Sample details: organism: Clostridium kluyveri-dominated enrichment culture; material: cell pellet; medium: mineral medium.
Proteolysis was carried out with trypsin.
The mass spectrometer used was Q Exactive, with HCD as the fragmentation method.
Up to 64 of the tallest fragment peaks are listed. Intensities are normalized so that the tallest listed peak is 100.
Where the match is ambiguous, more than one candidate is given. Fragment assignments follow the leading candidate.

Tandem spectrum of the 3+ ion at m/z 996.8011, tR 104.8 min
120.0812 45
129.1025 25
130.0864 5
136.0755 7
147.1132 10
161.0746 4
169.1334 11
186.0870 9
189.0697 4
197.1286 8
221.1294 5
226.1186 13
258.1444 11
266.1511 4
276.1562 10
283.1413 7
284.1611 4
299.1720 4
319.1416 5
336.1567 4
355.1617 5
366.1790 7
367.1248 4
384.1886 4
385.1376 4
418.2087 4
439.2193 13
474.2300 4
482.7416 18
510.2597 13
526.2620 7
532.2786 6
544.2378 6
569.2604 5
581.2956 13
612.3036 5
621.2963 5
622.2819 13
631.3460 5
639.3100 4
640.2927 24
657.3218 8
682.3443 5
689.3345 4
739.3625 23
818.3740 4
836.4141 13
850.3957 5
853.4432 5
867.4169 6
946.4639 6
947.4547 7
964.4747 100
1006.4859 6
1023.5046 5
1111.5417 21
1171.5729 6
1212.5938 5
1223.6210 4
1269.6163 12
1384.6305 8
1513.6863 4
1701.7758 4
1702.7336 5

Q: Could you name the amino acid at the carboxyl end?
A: Lysine (K).

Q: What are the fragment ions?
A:
* 147.1132 = y1 +K
* 276.1562 = y2 +E
* 439.2193 = y3 +Y
* 510.2597 = y4 +A
* 581.2956 = y5 +A
* 682.3443 = y6 +T
* 739.3625 = y7 +G
* 867.4169 = y8 +Q
* 964.4747 = y9 +P
* 482.7416 = y9++
* 1111.5417 = y10 +F
* 1212.5938 = y11 +T
* 1269.6163 = y12 +G
* 1384.6305 = y13 +D
* 1513.6863 = y14 +E
* 544.2378 = b5
* 657.3218 = b6 +L
* 853.4432 = b8 +PV
* 129.1025 = y1-H2O
* 130.0864 = y1-NH3
* 258.1444 = y2-H2O
* 850.3957 = y8-NH3
* 946.4639 = y9-H2O
* 947.4547 = y9-NH3
* 474.2300 = y9-NH3++
* 639.3100 = b6-H2O
* 640.2927 = b6-NH3
* 836.4141 = b8-NH3
* 1023.5046 = b10-H2O
* 1171.5729 = b11-NH3
* 161.0746 = internal GM-CO
* 169.1334 = internal PV-CO
* 186.0870 = internal QG
* 189.0697 = internal GM
* 197.1286 = internal PV
* 226.1186 = internal PQ
* 266.1511 = internal PVS-H2O
* 283.1413 = internal PQG
* 284.1611 = internal PVS
* 336.1567 = internal STF
* 384.1886 = internal PQGT
* 526.2620 = internal PQGTAA
* 532.2786 = internal PVSTF
* 631.3460 = internal PVSTFV
* 120.0812 = F immonium
* 136.0755 = Y immonium

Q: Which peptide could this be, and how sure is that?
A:
1. QDGDKLPVSTFVGMEDGTFPQGTAAYEK (confidence 99%)

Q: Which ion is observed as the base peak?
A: For m/z 964.4747, the assignment is y9: the last 9 residues (PQGTAAYEK), charge 1+.